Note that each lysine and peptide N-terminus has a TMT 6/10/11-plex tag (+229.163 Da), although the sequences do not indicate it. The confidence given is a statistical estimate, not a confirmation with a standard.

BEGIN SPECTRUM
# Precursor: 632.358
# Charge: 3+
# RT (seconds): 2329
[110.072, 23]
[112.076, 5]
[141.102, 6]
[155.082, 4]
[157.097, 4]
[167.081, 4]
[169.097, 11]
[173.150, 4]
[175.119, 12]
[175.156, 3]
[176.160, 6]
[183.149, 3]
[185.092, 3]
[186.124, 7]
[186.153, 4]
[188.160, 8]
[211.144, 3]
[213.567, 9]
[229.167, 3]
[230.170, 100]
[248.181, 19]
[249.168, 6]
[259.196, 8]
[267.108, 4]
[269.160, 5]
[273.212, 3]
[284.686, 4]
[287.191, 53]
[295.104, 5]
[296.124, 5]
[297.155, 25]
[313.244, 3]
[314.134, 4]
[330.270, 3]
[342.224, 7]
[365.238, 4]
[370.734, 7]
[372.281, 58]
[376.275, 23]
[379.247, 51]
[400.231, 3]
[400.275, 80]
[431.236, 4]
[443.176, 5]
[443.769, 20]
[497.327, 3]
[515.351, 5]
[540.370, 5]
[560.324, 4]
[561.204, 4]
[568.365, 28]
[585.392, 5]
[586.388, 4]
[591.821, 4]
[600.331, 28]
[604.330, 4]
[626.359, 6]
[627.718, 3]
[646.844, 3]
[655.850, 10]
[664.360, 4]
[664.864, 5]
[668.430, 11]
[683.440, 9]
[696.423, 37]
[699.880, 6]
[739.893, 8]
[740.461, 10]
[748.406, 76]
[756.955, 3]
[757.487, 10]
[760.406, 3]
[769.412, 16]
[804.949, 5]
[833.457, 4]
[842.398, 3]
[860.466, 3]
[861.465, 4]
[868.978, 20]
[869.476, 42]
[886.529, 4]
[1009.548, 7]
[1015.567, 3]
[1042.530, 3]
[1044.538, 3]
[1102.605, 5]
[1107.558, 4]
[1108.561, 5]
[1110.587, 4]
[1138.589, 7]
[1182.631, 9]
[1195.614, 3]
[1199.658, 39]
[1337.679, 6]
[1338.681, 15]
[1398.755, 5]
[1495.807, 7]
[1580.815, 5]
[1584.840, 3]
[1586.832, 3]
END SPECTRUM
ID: GIPAQPSEEGPARK
ID confidence: 0.99
Also possible: nothing close
Elemental formula: C77[13C]8H141N21[15N]2O25
Matched intensity: 73%
Protein: Eukaryotic translation initiation factor 4B (EIF4B, A0A5F5PKQ6)
Position in protein: 473-486
Taxon: Equus caballus
Precursor neutral mass: 1894.052 Da
Residues whose order the peaks leave open: P11-R13
Peak labels: 376.275 [y1] | 757.487 [y5] | 379.247 [y5²⁺] | 886.529 [y6] | 443.769 [y6²⁺] | 1015.567 [y7] | 1102.605 [y8] | 1199.658 [y9] | 600.331 [y9²⁺] | 664.360 [y10²⁺] | 1398.755 [y11] | 699.880 [y11²⁺] | 1495.807 [y12] | 748.406 [y12²⁺] | 804.949 [y13²⁺] | 287.191 [b1] | 400.275 [b2] | 497.327 [b3] | 568.365 [b4] | 696.423 [b5] | 1009.548 [b8] | 1138.589 [b9] | 1195.614 [b10] | 760.406 [b13²⁺] | 515.351 [y2-NH3] | 586.388 [y3-NH3] | 683.440 [y4-NH3] | 342.224 [y4-NH3²⁺] | 740.461 [y5-NH3] | 370.734 [y5-NH3²⁺] | 1182.631 [y9-NH3] | 591.821 [y9-NH3²⁺] | 655.850 [y10-NH3²⁺] | 739.893 [y12-NH3²⁺] | 259.196 [a1] | 372.281 [a2] | 540.370 [a4] | 668.430 [a5] | 1110.587 [a9] | 626.359 [precursor-H2O³⁺] | 141.102 [PA-CO internal] | 155.082 [GP internal] | 157.097 [PS-CO internal] | 167.081 [PS-H2O internal] | 169.097 [PA internal] | 183.149 [IP-CO internal] | 185.092 [PS internal] | 211.144 [IP internal] | 296.124 [PSE-H2O internal] | 297.155 [PAQ internal] | 314.134 [PSE internal] | 443.176 [PSEE internal] | 230.170 [cleaved tag] | 664.864 [y10²⁺ isotope]

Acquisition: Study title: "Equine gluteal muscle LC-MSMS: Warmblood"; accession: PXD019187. The sample analysed here came from Equus caballus. Recorded for this sample: strain: Warmblood; material: gluteus medius muscle; mixed groups: myofibrillar myopathy and control horses in one TMT10 set; extract: RIPA buffer protein extract, tryptic peptides. The proteins were cleaved with trypsin. Spectrometer: Q Exactive HF.